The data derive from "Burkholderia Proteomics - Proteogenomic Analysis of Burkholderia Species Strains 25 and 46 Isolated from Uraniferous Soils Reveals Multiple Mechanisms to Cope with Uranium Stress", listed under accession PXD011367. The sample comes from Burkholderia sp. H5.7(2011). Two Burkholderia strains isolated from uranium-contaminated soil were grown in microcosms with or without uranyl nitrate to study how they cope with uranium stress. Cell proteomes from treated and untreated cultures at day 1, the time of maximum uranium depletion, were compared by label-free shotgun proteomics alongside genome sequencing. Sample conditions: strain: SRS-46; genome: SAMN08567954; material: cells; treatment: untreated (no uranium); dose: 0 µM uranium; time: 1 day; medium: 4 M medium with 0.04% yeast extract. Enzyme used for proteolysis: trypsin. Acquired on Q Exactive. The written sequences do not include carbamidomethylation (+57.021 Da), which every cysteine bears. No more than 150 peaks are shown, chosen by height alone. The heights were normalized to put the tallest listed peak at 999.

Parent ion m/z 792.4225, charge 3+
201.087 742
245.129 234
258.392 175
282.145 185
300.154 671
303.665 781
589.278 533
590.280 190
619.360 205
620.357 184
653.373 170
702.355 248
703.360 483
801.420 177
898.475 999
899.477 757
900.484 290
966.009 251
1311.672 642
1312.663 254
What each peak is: y5 (589.278) | y6 +L (702.355) | y7 +V (801.420) | y8 +P (898.475) | b2 +EA (201.087) | b3 +V (300.154) | b3-18 (282.145) | int(FP) (245.129) | int(PFVKF) (619.360) | y5 M+1 (590.280) | y8 M+1 (899.477) | y8 M+2 (900.484)
Suggested sequence: EAVFPFVKFPTVDPVLGPEMR [good, 90%]
Share of listed intensity explained: 64%
Bond coverage: 6 of 20
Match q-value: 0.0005